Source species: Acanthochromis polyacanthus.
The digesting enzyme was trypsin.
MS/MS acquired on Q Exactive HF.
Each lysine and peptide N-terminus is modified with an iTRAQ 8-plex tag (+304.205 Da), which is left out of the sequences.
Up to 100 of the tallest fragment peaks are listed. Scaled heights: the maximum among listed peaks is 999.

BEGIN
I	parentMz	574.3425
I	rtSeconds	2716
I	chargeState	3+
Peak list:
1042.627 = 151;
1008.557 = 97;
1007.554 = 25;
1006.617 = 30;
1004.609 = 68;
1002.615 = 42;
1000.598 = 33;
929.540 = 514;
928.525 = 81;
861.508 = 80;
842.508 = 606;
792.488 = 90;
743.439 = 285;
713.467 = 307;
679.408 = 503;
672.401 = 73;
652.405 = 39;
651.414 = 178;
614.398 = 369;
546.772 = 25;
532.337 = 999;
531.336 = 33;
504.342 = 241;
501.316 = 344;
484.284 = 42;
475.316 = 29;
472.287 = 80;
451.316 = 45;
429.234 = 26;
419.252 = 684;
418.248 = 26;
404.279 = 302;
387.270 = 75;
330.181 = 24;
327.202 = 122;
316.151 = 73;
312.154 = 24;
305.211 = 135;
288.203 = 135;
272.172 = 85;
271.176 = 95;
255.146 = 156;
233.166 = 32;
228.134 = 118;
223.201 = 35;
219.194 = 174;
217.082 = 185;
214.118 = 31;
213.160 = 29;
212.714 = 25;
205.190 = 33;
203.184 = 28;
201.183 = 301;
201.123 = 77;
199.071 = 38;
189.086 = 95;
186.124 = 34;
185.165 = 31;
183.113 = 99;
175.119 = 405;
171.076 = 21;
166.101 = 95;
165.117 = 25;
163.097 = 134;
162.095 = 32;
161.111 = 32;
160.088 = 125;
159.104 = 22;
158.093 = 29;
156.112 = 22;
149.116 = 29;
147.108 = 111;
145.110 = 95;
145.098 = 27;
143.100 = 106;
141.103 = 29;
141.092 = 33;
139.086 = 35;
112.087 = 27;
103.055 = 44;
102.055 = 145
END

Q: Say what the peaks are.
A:
102.06: Imm-E
112.09: Imm-R-NH3
158.09: y1-NH3+
175.12: y1+
183.11: int(LS-H2O)
185.17: int(VL-CO)
186.12: int(NV-CO)
189.09: int(SE-CO)
199.07: int(SE-H2O)
201.12: int(LS)
213.16: int(VL)
214.12: int(NV)
217.08: int(SE)
228.13: int(LN)
271.18: y2-NH3+
288.20: y2+
305.21: cleaved tag
316.15: int(SEV)
327.20: int(VLN)
387.27: y3+
419.25: b1+
429.23: int(LSEV)
484.28: y4-NH3+
501.32: y4+
504.34: a2+
532.34: b2+
614.40: y5+
651.41: a3+
679.41: b3+
713.47: y6+
792.49: b4+
842.51: y7+
861.51: b5-H2O+
929.54: y8+
1008.56: b6+
1042.63: y9+

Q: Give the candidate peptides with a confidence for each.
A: NLFLSEVLNVIR (fairly high)

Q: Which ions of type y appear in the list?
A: y1, y2, y3, y4, y5, y6, y7, y8 and y9.

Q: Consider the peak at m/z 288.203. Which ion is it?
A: m/z 288.203 is assigned as y2+, that is, the last 2 residues (IR), charge 1+.